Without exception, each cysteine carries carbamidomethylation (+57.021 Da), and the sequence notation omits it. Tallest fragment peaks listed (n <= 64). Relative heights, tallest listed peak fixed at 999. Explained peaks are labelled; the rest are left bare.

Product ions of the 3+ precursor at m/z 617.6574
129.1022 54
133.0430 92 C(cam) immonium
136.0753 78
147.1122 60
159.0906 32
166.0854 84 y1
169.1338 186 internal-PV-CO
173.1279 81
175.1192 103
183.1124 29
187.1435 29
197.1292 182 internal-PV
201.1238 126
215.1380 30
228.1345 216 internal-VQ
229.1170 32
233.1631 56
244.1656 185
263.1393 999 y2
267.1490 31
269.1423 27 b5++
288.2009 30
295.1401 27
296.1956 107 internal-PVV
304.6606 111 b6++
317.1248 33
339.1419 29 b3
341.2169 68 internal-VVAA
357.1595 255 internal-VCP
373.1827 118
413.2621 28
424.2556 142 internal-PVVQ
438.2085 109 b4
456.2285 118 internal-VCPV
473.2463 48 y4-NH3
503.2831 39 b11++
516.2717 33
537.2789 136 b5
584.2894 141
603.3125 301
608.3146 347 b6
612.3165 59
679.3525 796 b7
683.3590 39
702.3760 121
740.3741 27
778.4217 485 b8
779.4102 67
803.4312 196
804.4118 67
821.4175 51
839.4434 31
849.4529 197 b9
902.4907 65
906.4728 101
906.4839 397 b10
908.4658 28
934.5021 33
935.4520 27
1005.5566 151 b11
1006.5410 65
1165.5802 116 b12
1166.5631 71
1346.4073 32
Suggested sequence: HSNVVAAVAGVCPVVQPF - 99%
Modifications: only the fixed ones
Molecular formula: C83H131N23O23S
Calculated mass: 1849.9509 Da
Precursor error: -0.3 ppm
Matched intensity: 67%
Source protein: AMP-dependent synthetase/ligase domain-containing protein (SMACR_01764, A0A8S9A0U6)
Protein's organism: Sordaria macrospora
Measured neutral mass: 1849.950 Da
Stretches of unproven order: H1-N3, P13-Q16

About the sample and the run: Species of origin: Sordaria macrospora. Conditions of this sample: material: mycelium; medium: biomalt maize medium (BMM), liquid; time: 3 days growth; extract: anti-TagRFP-T pulldown, in-gel tryptic digest. Cleaved with trypsin. Run on Q Exactive HF. Processing: isotope clusters collapsed and converted to charge 1; other peaks left as measured.